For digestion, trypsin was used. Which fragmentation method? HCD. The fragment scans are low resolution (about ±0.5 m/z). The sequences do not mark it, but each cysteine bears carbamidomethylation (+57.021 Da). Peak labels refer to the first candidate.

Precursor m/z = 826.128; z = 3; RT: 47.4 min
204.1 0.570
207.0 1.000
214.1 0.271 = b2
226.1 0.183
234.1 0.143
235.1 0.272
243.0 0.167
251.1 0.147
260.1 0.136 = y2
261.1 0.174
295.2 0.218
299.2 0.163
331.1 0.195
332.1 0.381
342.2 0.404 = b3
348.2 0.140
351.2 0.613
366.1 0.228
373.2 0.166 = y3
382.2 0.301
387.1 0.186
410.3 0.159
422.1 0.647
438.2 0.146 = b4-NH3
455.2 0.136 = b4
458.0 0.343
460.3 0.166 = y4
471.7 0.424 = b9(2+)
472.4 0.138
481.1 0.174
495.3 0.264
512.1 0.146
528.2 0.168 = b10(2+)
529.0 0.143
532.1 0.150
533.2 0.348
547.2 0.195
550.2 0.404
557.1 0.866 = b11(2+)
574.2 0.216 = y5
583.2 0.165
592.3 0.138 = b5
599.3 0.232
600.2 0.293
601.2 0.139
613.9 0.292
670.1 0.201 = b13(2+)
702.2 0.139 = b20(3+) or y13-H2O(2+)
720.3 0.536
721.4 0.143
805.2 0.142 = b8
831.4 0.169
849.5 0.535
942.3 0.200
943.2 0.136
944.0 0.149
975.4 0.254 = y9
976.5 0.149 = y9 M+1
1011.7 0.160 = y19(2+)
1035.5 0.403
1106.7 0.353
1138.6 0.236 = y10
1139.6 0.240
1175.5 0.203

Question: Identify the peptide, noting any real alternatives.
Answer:
1) NVQIHGVGHIGLLYSSQVNSLIK - 99%

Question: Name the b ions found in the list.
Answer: b2, b3, b4, b5, b8, b9, b10, b11 and b13.

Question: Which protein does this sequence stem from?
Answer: Lipase EstA (estA, P37957), residues 179 to 201.

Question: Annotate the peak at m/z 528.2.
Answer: The identity of the m/z 528.2 peak is b10(2+): the first 10 residues (NVQIHGVGHI), charge 2+.

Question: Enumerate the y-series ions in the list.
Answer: y2, y3, y4, y5, y9, y10 and y19.